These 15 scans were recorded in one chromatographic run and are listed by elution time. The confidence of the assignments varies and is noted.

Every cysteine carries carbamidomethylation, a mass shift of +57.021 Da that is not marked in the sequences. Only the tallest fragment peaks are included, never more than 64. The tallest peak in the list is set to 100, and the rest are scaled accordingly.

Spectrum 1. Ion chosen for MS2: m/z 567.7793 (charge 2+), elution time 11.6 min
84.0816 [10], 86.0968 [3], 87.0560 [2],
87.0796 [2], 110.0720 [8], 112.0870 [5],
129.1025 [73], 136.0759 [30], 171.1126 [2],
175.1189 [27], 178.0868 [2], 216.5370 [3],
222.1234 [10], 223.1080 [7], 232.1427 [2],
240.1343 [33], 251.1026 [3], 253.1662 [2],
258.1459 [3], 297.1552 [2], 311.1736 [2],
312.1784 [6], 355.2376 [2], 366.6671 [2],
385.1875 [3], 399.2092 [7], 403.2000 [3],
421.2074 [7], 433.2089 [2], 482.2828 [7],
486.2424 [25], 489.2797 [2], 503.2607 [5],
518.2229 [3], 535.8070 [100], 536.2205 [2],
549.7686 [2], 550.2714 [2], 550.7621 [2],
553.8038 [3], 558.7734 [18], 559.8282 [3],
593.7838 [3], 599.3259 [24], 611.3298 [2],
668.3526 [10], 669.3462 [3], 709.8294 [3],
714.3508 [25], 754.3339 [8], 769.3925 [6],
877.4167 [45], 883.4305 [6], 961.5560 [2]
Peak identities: 175.1189 (y1); 312.1784 (y2); 399.2092 (y3); 486.2424 (y4); 599.3259 (y5); 714.3508 (y6); 877.4167 (y7); 503.2607 (y8++); 258.1459 (b2); 421.2074 (b3); 240.1343 (b2-H2O); 403.2000 (b3-H2O); 518.2229 (b4-H2O); 558.7734 (precursor-H2O++); 84.0816 (imm(K-NH3)); 86.0968 (imm(L/I)); 110.0720 (imm(H)); 112.0870 (imm(R-NH3)); 136.0759 (imm(Y))
Candidate sequences:
#1 EKYDLSSHR	very high, 99%
Chemical formula: C48H75N15O17
Matched intensity: 50%
Stretches of unproven order: none

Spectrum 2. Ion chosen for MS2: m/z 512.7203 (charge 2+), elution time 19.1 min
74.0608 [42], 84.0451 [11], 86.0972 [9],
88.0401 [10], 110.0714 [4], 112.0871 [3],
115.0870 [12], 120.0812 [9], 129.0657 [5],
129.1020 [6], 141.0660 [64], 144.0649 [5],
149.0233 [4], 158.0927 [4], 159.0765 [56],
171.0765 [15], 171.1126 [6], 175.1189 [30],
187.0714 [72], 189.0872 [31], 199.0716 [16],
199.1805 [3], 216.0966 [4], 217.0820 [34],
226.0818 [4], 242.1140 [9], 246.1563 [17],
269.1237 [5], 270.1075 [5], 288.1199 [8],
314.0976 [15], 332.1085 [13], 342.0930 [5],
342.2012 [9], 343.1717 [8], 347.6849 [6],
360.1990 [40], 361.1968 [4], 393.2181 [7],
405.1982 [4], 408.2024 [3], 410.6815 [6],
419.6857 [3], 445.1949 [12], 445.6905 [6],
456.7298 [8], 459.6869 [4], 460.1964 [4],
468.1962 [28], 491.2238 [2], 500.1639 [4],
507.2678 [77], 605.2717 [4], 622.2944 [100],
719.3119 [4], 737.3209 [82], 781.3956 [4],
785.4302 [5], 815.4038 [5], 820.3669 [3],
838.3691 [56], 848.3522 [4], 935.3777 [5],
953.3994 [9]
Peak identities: none made
Candidate sequences: none found

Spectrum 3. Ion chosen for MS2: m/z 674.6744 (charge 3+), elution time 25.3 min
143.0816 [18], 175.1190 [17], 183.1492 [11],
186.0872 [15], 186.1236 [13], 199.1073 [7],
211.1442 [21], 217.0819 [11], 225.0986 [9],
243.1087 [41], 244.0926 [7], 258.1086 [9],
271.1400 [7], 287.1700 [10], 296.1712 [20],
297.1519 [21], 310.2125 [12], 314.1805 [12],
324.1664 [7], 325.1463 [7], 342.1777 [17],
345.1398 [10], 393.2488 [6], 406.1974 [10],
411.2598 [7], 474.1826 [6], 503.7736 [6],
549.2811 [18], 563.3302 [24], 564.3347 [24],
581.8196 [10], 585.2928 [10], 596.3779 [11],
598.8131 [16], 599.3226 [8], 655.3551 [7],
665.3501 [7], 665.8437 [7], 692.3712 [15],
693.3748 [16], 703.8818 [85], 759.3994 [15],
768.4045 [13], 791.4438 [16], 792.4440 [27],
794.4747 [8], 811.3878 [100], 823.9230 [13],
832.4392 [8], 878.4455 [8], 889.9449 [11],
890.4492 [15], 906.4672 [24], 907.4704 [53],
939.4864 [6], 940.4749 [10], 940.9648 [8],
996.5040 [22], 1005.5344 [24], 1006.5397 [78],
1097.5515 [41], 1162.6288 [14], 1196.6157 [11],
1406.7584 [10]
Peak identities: 175.1190 (y1); 585.2928 (y5); 811.3878 (y7); 406.1974 (y7++); 939.4864 (y8); 996.5040 (y9); 1097.5515 (y10); 549.2811 (y10++); 1196.6157 (y11); 598.8131 (y11++); 655.3551 (y12++); 1406.7584 (y13); 703.8818 (y13++); 768.4045 (y14++); 832.4392 (y15++); 889.9449 (y16++); 940.4749 (y17++); 143.0816 (b2); 759.3994 (y14-H2O++); 823.9230 (y15-NH3++); 287.1700 (internal TGK); 310.2125 (internal PLV); 345.1398 (internal TDQ); 411.2598 (internal PLVT); 474.1826 (internal TDQE); 596.3779 (internal PLVTGK); 890.4492 (y16++ isotope)
Candidate sequences:
#1 AATDQEPLVTGKPEAAMHR	very high, 99%
Chemical formula: C85H140N26O29S
Matched intensity: 45%
Stretches of unproven order: P13-E14, A15-H18
Probably co-isolated: ANGVVDVEPYRK (2+, m/z 673.86): 186.0872 (b2); 243.1087 (b3); 342.1777 (b4); 563.3302 (y4); 692.3712 (y5); 791.4438 (y6); 906.4672 (y7); 1005.5344 (y8)

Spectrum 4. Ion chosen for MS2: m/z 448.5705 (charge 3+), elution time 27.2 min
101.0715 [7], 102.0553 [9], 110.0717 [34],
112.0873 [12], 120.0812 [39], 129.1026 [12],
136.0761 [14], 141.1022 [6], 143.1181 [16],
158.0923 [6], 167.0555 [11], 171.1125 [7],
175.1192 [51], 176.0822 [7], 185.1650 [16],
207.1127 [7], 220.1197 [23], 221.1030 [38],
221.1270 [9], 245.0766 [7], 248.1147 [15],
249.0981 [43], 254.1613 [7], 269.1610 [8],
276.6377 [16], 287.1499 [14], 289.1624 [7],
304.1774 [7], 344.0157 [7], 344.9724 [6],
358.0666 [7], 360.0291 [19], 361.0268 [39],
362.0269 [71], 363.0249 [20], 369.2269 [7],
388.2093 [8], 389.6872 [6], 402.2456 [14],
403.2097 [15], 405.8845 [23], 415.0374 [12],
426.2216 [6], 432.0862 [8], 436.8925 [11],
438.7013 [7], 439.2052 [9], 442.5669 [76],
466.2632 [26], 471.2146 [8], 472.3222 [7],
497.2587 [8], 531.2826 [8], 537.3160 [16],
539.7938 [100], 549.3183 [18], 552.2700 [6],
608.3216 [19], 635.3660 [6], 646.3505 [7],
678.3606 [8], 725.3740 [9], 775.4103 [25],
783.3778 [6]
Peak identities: 175.1192 (y1); 289.1624 (y2); 402.2456 (y3); 549.3183 (y4); 678.3606 (y5); 775.4103 (y6); 388.2093 (y6++); 466.2632 (y7++); 539.7938 (y8++); 608.3216 (y9++); 405.8845 (y9+++); 158.0923 (y1-NH3); 531.2826 (y8-NH3++); 248.1147 (b2-H2O); 249.0981 (b2-NH3); 552.2700 (b4-NH3); 276.6377 (b4-NH3++); 389.6872 (b6-NH3++); 101.0715 (a1); 442.5669 (precursor-H2O+++); 254.1613 (internal RP); 304.1774 (internal FR); 102.0553 (imm(E)); 110.0717 (imm(H)); 112.0873 (imm(R-NH3)); 120.0812 (imm(F))
Candidate sequences:
#1 QHFRPEFLNR	very high, 99%
Chemical formula: C61H90N20O15
Matched intensity: 54%
Stretches of unproven order: none

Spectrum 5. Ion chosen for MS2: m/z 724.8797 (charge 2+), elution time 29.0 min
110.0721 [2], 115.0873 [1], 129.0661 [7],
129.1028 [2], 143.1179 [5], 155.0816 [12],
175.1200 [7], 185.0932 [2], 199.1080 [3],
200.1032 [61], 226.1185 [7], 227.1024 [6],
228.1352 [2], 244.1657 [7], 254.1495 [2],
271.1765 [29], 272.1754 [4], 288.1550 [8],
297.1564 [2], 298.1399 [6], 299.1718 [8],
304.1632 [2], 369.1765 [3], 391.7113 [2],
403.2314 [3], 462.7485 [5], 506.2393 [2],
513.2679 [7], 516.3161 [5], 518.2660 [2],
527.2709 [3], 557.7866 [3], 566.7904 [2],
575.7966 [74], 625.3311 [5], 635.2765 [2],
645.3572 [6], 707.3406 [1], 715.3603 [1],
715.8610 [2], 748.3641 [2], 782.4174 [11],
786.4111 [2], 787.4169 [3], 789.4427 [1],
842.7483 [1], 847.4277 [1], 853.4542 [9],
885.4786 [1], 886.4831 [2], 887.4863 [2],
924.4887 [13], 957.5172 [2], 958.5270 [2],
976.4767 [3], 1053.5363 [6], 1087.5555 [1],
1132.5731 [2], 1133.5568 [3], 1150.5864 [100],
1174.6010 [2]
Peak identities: 175.1200 (y1); 304.1632 (y2); 403.2314 (y3); 516.3161 (y4); 645.3572 (y5); 782.4174 (y6); 853.4542 (y7); 924.4887 (y8); 462.7485 (y8++); 1053.5363 (y9); 527.2709 (y9++); 1150.5864 (y10); 575.7966 (y10++); 625.3311 (y11++); 129.0661 (b2); 200.1032 (b3); 299.1718 (b4); 518.2660 (y9-H2O++); 1132.5731 (y10-H2O); 1133.5568 (y10-NH3); 566.7904 (y10-H2O++); 271.1765 (a4); 199.1080 (internal PE-CO); 227.1024 (internal PE); 228.1352 (internal GAV); 298.1399 (internal PEA); 369.1765 (internal PEAA); 506.2393 (internal PEAAH); 635.2765 (internal PEAAHE); 110.0721 (imm(H))
Candidate sequences:
#1 AGAVPEAAHEIVER	very high, 99%
Chemical formula: C62H101N19O21
Matched intensity: 80%
Stretches of unproven order: A1-G2

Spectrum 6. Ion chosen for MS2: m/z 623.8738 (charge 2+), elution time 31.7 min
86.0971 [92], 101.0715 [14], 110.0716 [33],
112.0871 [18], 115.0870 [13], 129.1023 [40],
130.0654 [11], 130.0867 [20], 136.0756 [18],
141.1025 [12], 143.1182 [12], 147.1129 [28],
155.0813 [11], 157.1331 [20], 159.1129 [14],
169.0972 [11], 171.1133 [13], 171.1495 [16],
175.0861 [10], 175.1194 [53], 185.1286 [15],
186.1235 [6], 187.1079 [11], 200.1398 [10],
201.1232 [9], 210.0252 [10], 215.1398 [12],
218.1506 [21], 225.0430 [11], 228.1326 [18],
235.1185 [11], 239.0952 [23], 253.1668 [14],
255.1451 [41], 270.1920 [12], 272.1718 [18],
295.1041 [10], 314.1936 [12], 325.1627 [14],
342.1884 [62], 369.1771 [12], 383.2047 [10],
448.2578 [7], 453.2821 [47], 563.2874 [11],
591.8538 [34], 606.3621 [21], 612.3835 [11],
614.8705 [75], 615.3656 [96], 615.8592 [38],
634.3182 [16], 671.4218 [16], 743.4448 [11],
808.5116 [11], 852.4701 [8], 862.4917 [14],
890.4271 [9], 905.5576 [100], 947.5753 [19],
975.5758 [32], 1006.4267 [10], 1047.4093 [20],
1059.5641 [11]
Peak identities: 175.1194 (y1); 272.1718 (y2); 612.3835 (y6); 808.5116 (y8); 905.5576 (y9); 453.2821 (y9++); 342.1884 (b3); 862.4917 (b9); 975.5758 (b10); 255.1451 (y2-NH3); 325.1627 (b3-NH3); 101.0715 (a1); 314.1936 (a3); 947.5753 (a10); 614.8705 (precursor-H2O++); 615.3656 (precursor-NH3++); 143.1182 (internal GL-CO); 171.1133 (internal GL); 228.1326 (internal GLG); 86.0971 (imm(L/I)); 112.0871 (imm(R-NH3))
Candidate sequences:
#1 QGRPPVGLGLPR	very high, 99%
Chemical formula: C55H95N19O14
Matched intensity: 54%
Stretches of unproven order: Q1-R3, P5-V6, G7-G9

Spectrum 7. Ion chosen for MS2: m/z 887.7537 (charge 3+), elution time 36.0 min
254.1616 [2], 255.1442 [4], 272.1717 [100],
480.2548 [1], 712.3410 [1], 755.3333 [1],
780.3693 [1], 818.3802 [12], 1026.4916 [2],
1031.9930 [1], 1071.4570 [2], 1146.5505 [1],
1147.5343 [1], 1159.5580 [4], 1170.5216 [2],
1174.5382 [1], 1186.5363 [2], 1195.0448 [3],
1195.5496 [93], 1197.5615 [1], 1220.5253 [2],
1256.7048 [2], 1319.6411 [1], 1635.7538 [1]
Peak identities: 272.1717 (y2); 1026.4916 (y12); 1071.4570 (b10); 1170.5216 (b11); 712.3410 (b13++); 1635.7538 (b15); 818.3802 (b15++); 1195.5496 (b25++); 254.1616 (y2-H2O); 255.1442 (y2-NH3); 1186.5363 (b25-H2O++)
Candidate sequences:
#1 [-17.0265]-QSETGGWRGEVPRPDAAGPAGSAGDPR	low, 60%

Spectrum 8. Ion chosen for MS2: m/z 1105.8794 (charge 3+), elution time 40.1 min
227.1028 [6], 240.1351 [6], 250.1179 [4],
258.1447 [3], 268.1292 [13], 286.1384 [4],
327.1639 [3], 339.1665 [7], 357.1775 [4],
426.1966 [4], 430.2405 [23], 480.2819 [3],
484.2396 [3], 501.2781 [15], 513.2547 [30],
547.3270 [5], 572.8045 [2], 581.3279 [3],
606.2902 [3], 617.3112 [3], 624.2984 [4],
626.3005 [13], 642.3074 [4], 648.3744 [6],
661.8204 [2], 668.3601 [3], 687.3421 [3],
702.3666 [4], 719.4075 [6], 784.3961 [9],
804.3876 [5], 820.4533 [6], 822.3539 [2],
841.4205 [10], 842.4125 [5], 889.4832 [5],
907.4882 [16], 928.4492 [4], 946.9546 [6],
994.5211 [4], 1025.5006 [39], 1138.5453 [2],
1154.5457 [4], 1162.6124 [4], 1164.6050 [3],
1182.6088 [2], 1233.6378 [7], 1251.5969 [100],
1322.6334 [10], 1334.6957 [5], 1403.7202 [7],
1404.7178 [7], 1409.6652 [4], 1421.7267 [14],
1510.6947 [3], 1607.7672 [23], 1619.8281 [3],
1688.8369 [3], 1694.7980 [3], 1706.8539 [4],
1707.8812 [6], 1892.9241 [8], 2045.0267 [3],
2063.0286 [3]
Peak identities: none made
Candidate sequences: no confident match

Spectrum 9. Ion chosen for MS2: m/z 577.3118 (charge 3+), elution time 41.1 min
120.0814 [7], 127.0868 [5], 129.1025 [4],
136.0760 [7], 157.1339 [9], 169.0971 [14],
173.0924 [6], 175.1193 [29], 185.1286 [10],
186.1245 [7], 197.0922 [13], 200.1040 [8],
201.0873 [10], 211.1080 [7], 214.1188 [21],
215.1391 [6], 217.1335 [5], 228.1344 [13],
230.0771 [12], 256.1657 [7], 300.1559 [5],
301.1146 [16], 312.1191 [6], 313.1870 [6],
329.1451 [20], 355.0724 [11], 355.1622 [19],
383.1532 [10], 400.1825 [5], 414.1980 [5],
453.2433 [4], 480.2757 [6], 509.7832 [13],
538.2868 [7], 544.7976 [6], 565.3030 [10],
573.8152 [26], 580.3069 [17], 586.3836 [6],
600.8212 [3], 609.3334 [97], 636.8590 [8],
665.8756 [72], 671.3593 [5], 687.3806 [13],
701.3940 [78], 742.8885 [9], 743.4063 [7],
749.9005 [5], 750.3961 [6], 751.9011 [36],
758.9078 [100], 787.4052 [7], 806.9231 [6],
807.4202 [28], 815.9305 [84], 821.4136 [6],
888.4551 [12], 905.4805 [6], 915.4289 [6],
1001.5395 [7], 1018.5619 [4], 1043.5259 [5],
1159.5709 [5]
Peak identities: 175.1193 (y1); 905.4805 (y8); 453.2433 (y8++); 1018.5619 (y9); 509.7832 (y9++); 573.8152 (y10++); 609.3334 (y11++); 665.8756 (y12++); 701.3940 (y13++); 758.9078 (y14++); 815.9305 (y15++); 214.1188 (b2); 329.1451 (b3); 400.1825 (b4); 787.4052 (y7-NH3); 888.4551 (y8-NH3); 1001.5395 (y9-NH3); 565.3030 (y10-NH3++); 600.8212 (y11-NH3++); 749.9005 (y14-H2O++); 750.3961 (y14-NH3++); 806.9231 (y15-H2O++); 197.0922 (b2-NH3); 312.1191 (b3-NH3); 383.1532 (b4-NH3); 186.1245 (a2); 157.1339 (internal AL-CO); 185.1286 (internal AL); 200.1040 (internal AQ); 215.1391 (internal LT); 230.0771 (internal ND); 256.1657 (internal ALA); 300.1559 (internal DAL); 301.1146 (internal NDA); 313.1870 (internal LAQ); 414.1980 (internal NDAL)
Candidate sequences:
#1 VNDALAQLTSSGELRR	very high, 99%
Chemical formula: C71H124N24O26
Matched intensity: 73%
Stretches of unproven order: T9-R15

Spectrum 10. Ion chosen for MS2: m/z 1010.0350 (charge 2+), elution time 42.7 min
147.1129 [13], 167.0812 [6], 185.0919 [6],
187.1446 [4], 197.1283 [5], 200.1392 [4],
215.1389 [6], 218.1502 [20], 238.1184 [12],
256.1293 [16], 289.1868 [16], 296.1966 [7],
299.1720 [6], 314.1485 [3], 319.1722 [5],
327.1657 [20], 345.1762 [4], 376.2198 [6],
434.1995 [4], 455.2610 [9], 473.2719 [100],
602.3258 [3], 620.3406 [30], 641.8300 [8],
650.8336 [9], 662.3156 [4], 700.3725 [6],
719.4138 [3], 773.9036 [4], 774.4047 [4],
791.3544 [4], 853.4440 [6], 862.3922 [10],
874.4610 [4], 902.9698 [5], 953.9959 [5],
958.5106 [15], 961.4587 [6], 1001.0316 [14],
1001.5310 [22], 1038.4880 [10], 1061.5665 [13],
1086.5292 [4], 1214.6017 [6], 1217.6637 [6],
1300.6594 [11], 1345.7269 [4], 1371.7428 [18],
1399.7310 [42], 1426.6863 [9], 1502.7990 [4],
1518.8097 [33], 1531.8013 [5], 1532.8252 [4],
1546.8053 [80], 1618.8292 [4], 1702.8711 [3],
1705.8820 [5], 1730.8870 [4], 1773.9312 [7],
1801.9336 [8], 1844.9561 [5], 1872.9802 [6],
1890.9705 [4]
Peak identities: 147.1129 (y1); 218.1502 (y2); 289.1868 (y3); 376.2198 (y4); 473.2719 (y5); 620.3406 (y6); 719.4138 (y7); 1061.5665 (y11); 1217.6637 (y12); 1345.7269 (y13); 1531.8013 (y14); 1618.8292 (y15); 1705.8820 (y16); 853.4440 (y16++); 902.9698 (y17++); 215.1389 (b2); 958.5106 (b8); 1300.6594 (b12); 650.8336 (b12++); 1399.7310 (b13); 700.3725 (b13++); 1546.8053 (b14); 773.9036 (b14++); 1730.8870 (b16); 1801.9336 (b17); 1872.9802 (b18); 200.1392 (y2-H2O); 455.2610 (y5-H2O); 602.3258 (y6-H2O); 197.1283 (b2-H2O); 296.1966 (b3-H2O); 641.8300 (b12-H2O++); 187.1446 (a2); 1371.7428 (a13); 1518.8097 (a14); 1773.9312 (a17); 1844.9561 (a18); 1001.0316 (precursor-H2O++); 1001.5310 (precursor-NH3++); 167.0812 (internal PS-H2O); 185.0919 (internal PS); 238.1184 (internal PSA-H2O); 256.1293 (internal PSA); 327.1657 (internal PSAA); 345.1762 (internal SSAV); 774.4047 (b14++ isotope)
Candidate sequences:
#1 LTVSSWQRPSSAVFPSAAK	very high, 99%
Chemical formula: C91H143N25O27
Matched intensity: 87%
Stretches of unproven order: L1-T2, P9-A12

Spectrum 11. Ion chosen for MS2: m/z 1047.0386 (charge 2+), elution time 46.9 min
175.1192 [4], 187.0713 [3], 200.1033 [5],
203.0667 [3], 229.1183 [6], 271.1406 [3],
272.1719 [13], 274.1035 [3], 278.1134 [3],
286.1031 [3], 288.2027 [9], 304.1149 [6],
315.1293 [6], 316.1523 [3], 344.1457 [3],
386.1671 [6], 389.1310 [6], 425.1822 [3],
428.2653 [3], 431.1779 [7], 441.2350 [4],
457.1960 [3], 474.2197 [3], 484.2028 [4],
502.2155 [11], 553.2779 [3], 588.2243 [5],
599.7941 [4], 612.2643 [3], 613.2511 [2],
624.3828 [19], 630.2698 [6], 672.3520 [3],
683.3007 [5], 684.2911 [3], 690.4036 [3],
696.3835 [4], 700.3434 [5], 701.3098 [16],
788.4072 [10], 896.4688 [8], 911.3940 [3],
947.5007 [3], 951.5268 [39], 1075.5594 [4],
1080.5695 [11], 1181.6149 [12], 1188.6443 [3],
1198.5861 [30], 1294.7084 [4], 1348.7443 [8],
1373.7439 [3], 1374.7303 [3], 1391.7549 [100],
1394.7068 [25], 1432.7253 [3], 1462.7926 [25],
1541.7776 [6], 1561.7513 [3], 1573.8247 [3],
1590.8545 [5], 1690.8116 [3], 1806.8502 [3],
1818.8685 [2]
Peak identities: none made
Candidate sequences: unknown
Seems to contain ions of: SDIDAQAPLTEPTEPVGVPR (2+, m/z 1046.53): 175.1192 (y1); 203.0667 (b2); 272.1719 (y2); 316.1523 (b3); 431.1779 (b4); 502.2155 (b5); 624.3828 (y6); 630.2698 (b6); 701.3098 (b7); 951.5268 (y9); 1080.5695 (y10); 1181.6149 (y11); 1294.7084 (y12); 1391.7549 (y13); 1462.7926 (y14); 1590.8545 (y15)

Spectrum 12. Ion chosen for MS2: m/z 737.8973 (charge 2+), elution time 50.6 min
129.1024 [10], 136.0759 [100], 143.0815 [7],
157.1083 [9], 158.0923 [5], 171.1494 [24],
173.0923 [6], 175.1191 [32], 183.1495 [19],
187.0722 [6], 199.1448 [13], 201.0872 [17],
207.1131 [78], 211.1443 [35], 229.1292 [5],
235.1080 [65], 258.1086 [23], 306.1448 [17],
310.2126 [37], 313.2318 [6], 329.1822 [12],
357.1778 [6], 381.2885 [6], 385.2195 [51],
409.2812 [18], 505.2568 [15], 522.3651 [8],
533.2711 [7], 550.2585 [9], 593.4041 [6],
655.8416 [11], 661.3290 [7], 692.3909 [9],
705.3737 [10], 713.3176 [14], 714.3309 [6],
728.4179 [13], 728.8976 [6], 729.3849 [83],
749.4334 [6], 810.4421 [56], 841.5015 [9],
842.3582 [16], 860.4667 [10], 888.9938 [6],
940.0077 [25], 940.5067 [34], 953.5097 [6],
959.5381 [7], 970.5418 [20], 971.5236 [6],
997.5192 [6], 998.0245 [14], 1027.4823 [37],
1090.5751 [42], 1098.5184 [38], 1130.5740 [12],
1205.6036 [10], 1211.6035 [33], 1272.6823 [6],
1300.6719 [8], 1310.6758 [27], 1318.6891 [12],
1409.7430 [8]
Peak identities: 175.1191 (y1); 505.2568 (y4); 860.4667 (y7); 959.5381 (y8); 1090.5751 (y9); 1205.6036 (y10); 1318.6891 (y11); 385.2195 (b3); 728.4179 (b6); 841.5015 (b7); 970.5418 (b8); 1130.5740 (b9); 1300.6719 (b11); 157.1083 (y1-H2O); 158.0923 (y1-NH3); 229.1292 (y2-NH3); 953.5097 (b8-NH3); 1272.6823 (a11); 728.8976 (precursor-H2O++); 729.3849 (precursor-NH3++)
Candidate sequences:
#1 RLDMVLIECVAR	very high, 99%
Chemical formula: C62H111N19O18S2
Matched intensity: 29%
Stretches of unproven order: V10-A11
Probably co-isolated: YAAEGVPLVVLAGKEYGSGSSR (3+, m/z 737.39): 235.1080 (b2); 306.1448 (b3); 550.2585 (y6); 1027.4823 (y10); 1098.5184 (y11); 1211.6035 (y12); 1310.6758 (y13); 1409.7430 (y14)

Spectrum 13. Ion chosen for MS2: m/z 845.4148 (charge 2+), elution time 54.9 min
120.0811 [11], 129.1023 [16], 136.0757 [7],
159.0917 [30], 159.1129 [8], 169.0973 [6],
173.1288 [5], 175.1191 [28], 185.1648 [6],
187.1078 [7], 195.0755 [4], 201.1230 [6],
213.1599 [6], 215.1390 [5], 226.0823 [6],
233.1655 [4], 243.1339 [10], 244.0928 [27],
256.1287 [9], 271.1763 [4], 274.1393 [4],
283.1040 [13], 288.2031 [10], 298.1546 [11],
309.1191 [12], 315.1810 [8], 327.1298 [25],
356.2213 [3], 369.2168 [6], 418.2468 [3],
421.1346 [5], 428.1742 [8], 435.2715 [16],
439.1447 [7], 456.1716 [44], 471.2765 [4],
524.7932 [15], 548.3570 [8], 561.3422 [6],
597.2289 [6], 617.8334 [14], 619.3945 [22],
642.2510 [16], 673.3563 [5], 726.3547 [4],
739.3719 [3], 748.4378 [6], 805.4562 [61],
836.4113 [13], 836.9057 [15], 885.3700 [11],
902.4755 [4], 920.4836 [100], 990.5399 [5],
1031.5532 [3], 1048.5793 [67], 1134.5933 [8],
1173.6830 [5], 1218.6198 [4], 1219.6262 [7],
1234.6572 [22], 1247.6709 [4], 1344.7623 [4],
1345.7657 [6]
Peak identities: 175.1191 (y1); 288.2031 (y2); 435.2715 (y3); 548.3570 (y4); 619.3945 (y5); 748.4378 (y6); 805.4562 (y7); 920.4836 (y8); 1048.5793 (y9); 524.7932 (y9++); 1234.6572 (y10); 617.8334 (y10++); 739.3719 (y12++); 327.1298 (b3); 456.1716 (b4); 642.2510 (b5); 885.3700 (b7); 271.1763 (y2-NH3); 418.2468 (y3-NH3); 902.4755 (y8-H2O); 1031.5532 (y9-NH3); 195.0755 (b2-H2O); 309.1191 (b3-H2O); 439.1447 (b4-NH3); 428.1742 (a4); 836.4113 (precursor-H2O++); 836.9057 (precursor-NH3++); 226.0823 (internal NE-H2O); 244.0928 (internal NE); 315.1810 (internal WK); 120.0811 (imm(F)); 159.0917 (imm(W))
Candidate sequences:
#1 [-17.0265]-QTNEWKDGEALFLR	very high, 99%
Chemical formula: C76H112N20O24
Matched intensity: 75%
Stretches of unproven order: Q1-T2

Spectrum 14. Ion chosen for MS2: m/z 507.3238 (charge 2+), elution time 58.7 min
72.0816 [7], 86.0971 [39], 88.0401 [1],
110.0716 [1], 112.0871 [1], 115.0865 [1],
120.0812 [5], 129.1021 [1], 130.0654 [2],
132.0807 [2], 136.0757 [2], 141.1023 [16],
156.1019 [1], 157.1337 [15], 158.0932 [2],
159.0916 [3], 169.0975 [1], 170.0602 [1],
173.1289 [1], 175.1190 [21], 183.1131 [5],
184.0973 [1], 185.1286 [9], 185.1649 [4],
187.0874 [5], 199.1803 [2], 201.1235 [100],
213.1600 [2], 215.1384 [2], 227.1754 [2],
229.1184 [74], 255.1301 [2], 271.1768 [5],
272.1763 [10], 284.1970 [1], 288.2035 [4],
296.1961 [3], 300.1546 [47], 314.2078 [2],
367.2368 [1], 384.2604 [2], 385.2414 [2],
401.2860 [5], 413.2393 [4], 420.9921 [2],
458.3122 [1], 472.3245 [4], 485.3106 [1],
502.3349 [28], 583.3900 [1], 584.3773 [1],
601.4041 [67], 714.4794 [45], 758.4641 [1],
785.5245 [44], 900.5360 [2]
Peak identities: none made
Candidate sequences: no confident match

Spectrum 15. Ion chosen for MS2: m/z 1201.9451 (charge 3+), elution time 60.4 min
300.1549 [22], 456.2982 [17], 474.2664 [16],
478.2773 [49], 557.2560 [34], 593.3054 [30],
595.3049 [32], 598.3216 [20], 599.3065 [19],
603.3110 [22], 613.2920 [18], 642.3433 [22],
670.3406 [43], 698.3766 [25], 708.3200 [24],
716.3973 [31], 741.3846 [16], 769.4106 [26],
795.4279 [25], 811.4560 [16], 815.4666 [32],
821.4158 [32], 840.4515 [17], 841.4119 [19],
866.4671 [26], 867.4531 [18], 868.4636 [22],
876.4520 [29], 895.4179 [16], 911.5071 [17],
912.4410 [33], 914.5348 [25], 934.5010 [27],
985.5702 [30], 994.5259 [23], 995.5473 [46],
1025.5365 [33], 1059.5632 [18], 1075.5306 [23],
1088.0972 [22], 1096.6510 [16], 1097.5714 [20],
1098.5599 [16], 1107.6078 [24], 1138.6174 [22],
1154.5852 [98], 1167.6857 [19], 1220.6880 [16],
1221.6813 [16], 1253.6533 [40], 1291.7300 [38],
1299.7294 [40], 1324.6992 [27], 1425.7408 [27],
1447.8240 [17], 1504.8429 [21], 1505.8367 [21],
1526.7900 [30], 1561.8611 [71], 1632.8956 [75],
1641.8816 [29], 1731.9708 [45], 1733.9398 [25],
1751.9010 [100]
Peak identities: none made
Candidate sequences: no reliable match

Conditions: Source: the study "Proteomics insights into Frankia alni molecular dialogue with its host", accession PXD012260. The sample originates from Frankia alni ACN14a. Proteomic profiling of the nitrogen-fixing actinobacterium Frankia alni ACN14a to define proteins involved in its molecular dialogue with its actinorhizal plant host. Conditions of this sample: strain: ACN14a. Digestion was done with trypsin. Instrument | Q Exactive.